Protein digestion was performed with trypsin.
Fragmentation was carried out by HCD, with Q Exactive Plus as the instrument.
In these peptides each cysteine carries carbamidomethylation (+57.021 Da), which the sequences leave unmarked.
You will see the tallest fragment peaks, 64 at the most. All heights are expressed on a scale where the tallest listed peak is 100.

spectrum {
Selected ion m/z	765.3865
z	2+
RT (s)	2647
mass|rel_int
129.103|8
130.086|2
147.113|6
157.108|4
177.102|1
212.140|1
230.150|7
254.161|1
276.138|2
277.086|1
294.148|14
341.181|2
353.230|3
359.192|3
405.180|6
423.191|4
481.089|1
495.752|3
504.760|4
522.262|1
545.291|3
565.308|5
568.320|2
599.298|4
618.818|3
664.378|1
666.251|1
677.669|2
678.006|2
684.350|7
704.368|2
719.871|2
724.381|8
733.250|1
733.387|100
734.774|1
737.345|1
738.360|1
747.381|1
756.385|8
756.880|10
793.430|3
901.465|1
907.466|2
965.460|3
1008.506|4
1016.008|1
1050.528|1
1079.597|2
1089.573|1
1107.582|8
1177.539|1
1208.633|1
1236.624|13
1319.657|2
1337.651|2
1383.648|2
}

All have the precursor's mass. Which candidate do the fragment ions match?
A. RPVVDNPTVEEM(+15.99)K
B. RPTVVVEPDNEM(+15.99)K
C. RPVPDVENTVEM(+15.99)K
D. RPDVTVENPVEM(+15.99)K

The answer is RPVPDVENTVEM(+15.99)K, option C. b and y ions matched in the spectrum: 11 for A, 8 for B, 19 for C and 11 for D.

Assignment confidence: 0.99
Explained peaks:
precursor-CH4SO++: 733.387
y2: 294.148
b11: 1236.624
precursor-NH3++: 756.880
y1-H2O: 129.103
precursor-H2O++: 756.385
b10: 1107.582
y2-CH4SO: 230.150
y3-H2O: 405.180
y1: 147.113
b5: 565.308
y3: 423.191
b9++: 504.760
b9: 1008.506
b3: 353.230
y8: 965.460
b9-H2O++: 495.752
b10-H2O++: 545.291
b11++: 618.818
b7: 793.430
y3-CH4SO: 359.192
b12-CH4SO: 1319.657
y2-H2O: 276.138
b12: 1383.648
b8: 907.466
y1-NH3: 130.086
b6: 664.378
y10: 1177.539
b10-H2O: 1089.573
b2: 254.161
y4: 522.262
y6: 737.345
y8-CH4SO: 901.465
a11: 1208.633